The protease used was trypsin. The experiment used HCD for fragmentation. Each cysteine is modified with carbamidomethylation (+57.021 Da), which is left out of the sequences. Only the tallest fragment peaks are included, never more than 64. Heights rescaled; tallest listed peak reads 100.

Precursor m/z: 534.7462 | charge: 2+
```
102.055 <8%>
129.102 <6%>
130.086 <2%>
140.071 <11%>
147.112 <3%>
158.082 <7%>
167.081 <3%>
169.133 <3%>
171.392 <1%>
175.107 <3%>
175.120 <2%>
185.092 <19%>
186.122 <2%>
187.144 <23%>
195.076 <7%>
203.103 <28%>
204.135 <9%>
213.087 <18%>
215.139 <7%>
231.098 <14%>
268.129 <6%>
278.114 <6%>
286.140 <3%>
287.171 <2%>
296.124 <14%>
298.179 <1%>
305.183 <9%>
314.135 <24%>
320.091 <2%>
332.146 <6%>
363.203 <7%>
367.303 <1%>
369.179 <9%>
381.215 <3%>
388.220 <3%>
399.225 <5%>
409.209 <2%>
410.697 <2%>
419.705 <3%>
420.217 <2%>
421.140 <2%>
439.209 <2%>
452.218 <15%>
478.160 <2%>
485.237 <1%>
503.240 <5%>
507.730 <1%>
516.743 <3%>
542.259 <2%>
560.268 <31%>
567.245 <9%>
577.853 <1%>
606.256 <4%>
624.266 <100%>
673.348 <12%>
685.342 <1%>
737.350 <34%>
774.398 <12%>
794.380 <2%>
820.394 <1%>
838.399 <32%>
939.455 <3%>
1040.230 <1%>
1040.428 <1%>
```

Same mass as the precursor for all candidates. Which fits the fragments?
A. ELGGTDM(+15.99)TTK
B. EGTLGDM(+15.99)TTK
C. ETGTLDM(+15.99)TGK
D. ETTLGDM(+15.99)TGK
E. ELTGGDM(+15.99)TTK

ETTLGDM(+15.99)TGK, labeled D. For the b and y ions, the match counts are 2 for A, 2 for B, 9 for C, 13 for D and 2 for E.

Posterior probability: 0.99
Peak annotations: [(147.112, "y1+"), (204.135, "y2+"), (305.183, "y3+"), (452.218, "y4+"), (567.245, "y5+"), (624.266, "y6+"), (737.350, "y7+"), (369.179, "y7++"), (838.399, "y8+"), (419.705, "y8++"), (939.455, "y9+"), (231.098, "b2+"), (332.146, "b3+"), (129.102, "y1-H2O+"), (130.086, "y1-NH3+"), (186.122, "y2-H2O+"), (287.171, "y3-H2O+"), (388.220, "y4-CH4SO+"), (560.268, "y6-CH4SO+"), (606.256, "y6-H2O+"), (673.348, "y7-CH4SO+"), (774.398, "y8-CH4SO+"), (820.394, "y8-H2O+"), (410.697, "y8-H2O++"), (213.087, "b2-H2O+"), (314.135, "b3-H2O+"), (102.055, "a1+"), (203.103, "a2+"), (187.144, "internal TL-CO"), (215.139, "internal TL"), (286.140, "internal LGD"), (320.091, "internal GDM(+15.99)"), (421.140, "internal GDM(+15.99)T")]